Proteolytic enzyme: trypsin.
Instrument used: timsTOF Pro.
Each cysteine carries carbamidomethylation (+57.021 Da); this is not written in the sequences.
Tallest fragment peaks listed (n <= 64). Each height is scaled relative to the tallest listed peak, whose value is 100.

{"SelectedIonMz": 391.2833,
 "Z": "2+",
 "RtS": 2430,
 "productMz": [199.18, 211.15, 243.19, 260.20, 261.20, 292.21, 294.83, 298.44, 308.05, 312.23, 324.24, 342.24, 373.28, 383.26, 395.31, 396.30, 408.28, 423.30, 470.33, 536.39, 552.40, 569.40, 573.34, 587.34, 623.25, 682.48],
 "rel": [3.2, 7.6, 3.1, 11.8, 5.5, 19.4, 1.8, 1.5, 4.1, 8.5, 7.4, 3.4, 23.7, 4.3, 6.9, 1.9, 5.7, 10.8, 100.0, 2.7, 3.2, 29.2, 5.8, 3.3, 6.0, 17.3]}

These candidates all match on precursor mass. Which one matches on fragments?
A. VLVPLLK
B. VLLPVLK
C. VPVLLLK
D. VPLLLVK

Which one? A, VLVPLLK. Matched b and y ions stand at 6 for A, 4 for B, 3 for C and 3 for D.

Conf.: 0.99
Annotated peaks:
260.20 y2
312.23 b3
373.28 y3
423.30 LVPL internal
470.33 y4
569.40 y5
682.48 y6